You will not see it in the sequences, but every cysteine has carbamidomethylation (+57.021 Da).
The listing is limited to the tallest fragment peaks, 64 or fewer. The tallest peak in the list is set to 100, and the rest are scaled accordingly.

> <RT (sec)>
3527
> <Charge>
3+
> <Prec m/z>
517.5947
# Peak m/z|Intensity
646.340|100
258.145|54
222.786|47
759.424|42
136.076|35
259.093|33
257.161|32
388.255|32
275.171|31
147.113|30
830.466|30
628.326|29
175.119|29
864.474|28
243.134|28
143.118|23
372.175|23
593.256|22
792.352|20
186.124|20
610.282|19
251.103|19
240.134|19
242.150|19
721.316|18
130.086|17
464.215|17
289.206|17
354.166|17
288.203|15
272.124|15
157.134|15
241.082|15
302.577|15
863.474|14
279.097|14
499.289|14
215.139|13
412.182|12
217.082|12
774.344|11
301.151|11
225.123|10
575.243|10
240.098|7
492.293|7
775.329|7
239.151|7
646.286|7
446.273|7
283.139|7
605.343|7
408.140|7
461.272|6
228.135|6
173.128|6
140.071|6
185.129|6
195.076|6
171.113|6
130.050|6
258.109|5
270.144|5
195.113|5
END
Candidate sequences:
#1 GKDYEQAIEELQK, probability 99%
Calculated monoisotopic mass: 1549.7624 Da | Error: -0.1 ppm | Bond coverage: 10 of 12 | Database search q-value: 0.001 | Protein match: Carbonic anhydrase (KK1_039389, A0A151R9U9) | Protein positions: 73-85 | Taxon: Cajanus cajan | Measured neutral mass: 1549.762 Da | Order not fixed by the main ion series: G1-K2
Fragment annotation: 130.086: y(1)-NH3; 136.076: imm Y; 147.113: y(1); 157.134: internal AI-CO; 185.129: internal AI; 186.124: b(2); 215.139: internal IE-CO; 225.123: internal IE-H2O; 240.098: internal EQ-H2O; 241.082: internal EE-H2O; 242.150: internal LQ; 243.134: internal IE; 251.103: internal DY-CO; 257.161: y(2)-H2O; 258.109: internal EQ; 258.145: y(2)-NH3; 259.093: internal EE; 275.171: y(2); 279.097: internal DY; 283.139: b(3)-H2O; 301.151: b(3); 354.166: internal IEE-H2O; 372.175: internal IEE; 388.255: y(3); 408.140: internal DYE; 464.215: b(4); 499.289: y(4)-H2O; 575.243: b(5)-H2O; 593.256: b(5); 628.326: y(5)-H2O; 646.340: y(5); 721.316: b(6); 759.424: y(6); 774.344: b(7)-H2O; 775.329: b(7)-NH3; 792.352: b(7); 830.466: y(7)

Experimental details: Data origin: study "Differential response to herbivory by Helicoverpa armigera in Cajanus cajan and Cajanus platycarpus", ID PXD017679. Sampled organism(s): Cajanus cajan. Sample conditions: material: leaf. Digestion was done with trypsin. Run on Q Exactive HF.